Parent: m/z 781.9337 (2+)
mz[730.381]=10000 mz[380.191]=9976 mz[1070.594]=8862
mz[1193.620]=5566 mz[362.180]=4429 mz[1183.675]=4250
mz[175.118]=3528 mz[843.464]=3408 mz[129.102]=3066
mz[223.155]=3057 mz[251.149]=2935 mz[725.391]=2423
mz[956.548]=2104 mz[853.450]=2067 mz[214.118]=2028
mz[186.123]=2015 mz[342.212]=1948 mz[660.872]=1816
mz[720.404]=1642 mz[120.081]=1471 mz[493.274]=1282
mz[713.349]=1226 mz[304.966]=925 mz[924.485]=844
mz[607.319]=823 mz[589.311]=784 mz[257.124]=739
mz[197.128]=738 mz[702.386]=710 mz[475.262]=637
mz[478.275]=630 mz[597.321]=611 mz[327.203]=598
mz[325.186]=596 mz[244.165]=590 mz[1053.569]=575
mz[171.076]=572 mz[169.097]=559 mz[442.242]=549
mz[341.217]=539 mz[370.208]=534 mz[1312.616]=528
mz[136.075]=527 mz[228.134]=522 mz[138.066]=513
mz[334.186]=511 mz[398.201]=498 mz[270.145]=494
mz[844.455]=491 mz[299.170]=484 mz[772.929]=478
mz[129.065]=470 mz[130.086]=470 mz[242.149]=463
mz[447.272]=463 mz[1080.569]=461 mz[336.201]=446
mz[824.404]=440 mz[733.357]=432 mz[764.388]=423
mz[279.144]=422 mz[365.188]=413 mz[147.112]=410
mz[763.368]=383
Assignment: ELHINLIPSKQDR
Posterior probability: 0.99
Elemental formula: C68H115N21O21
Calculated monoisotopic mass: 1561.8576 Da
Bond coverage: 7 of 12
From protein: Heat shock protein HSP 90-alpha (Hsp90aa1, P07901)
Observed mass: 1561.853 Da
Order taken from the database: E1-L2, P8-D12
Peak annotations:
| m/z | ion |
|---|---|
| 175.118 | y1 |
| 223.155 | internal LH-CO |
| 228.134 | internal IN |
| 251.149 | internal LH |
| 341.217 | internal INL |
| 362.180 | b3-H2O |
| 380.191 | b3 |
| 475.262 | b4-H2O |
| 478.275 | internal LHIN |
| 493.274 | b4 |
| 589.311 | b5-H2O |
| 607.319 | b5 |
| 660.872 | y11 2+ |
| 702.386 | b6-H2O |
| 713.349 | y6-NH3 |
| 720.404 | b6 |
| 730.381 | y6 |
| 772.929 | parent-H2O 2+ |
| 843.464 | y7 |
| 956.548 | y8 |
| 1053.569 | y9-NH3 |
| 1070.594 | y9 |
| 1183.675 | y10 |

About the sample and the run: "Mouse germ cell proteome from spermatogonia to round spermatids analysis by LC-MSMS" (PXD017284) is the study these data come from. Organism of origin: Mus musculus. Sample details: material: male germ cells; fraction: fraction 4. For digestion, trypsin was used. Spectra were acquired by HCD fragmentation; the instrument was Q Exactive HF.